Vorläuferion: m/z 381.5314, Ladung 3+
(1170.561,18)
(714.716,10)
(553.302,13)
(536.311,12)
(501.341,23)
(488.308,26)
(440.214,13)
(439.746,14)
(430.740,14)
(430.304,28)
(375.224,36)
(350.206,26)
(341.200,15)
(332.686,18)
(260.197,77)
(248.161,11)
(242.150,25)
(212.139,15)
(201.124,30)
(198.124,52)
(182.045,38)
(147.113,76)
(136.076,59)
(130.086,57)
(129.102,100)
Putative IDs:
1. KM[+15.9949]YSEIDIK, probability 99%
Modifications: oxidation on M2
Formula: C50H83N11O17S
Explained intensity: 55%
Bonds covered: 4 of 8
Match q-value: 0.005
Species: Homo sapiens
Measured neutral mass: 1141.572 Da
Fragment annotation: 147.113: y1, 260.197: y2, 375.224: y3, 488.308: y4, 129.102: y1-H2O, 130.086: y1-NH3, 212.139: b2-CH4SO, 136.076: immonium Y

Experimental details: The sample was sourced from Homo sapiens. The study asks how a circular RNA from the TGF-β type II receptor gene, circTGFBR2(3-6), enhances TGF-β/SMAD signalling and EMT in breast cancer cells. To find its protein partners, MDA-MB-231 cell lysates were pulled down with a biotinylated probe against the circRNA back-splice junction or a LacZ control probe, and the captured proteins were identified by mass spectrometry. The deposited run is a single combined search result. The sample: strain: MDA-MB-231; material: cell lysate; extract: RNA pull-down with biotinylated antisense probe, on-bead tryptic digest. The peptides come from proteins digested with trypsin. Instrument: Orbitrap Exploris 480; fragmentation: HCD.